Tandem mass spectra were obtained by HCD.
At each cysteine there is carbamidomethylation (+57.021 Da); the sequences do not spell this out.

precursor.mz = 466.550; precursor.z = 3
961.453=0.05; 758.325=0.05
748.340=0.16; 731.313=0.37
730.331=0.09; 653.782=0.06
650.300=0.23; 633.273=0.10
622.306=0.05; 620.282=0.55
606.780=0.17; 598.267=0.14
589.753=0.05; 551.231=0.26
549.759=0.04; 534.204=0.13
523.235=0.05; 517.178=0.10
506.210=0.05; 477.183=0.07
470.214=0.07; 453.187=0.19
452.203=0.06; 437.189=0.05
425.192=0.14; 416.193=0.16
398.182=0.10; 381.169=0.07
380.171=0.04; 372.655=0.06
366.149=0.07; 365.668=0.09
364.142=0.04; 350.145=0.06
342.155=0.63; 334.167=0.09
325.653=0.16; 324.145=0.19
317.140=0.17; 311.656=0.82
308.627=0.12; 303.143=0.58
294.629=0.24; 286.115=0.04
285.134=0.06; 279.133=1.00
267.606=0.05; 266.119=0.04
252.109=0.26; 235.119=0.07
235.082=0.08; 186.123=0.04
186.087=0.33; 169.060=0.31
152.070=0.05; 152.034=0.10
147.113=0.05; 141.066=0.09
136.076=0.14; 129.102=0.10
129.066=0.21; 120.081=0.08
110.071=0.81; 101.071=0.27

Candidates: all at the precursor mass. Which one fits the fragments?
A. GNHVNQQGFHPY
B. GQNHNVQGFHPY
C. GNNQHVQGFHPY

(B)

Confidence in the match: 0.99
Annotation:
101.07 Q immonium
110.07 H immonium
120.08 F immonium
136.08 Y immonium
169.06 b2-NH3
186.09 b2
235.12 internal HP
252.11 internal NH
267.61 b5-NH3 2+
279.13 y2
285.13 internal FH
317.14 b6-NH3 2+
325.65 b6 2+
342.16 internal GFH
366.15 internal NHN
381.17 b7-NH3 2+
398.18 y3-H2O
416.19 y3
437.19 b4
470.21 internal QGFH
523.24 a5
534.20 b5-NH3
549.76 y9 2+
551.23 b5
598.27 y10-NH3 2+
606.78 y10 2+
620.28 y5
622.31 a6
633.27 b6-NH3
650.30 b6
731.31 y6-NH3
748.34 y6
961.45 y8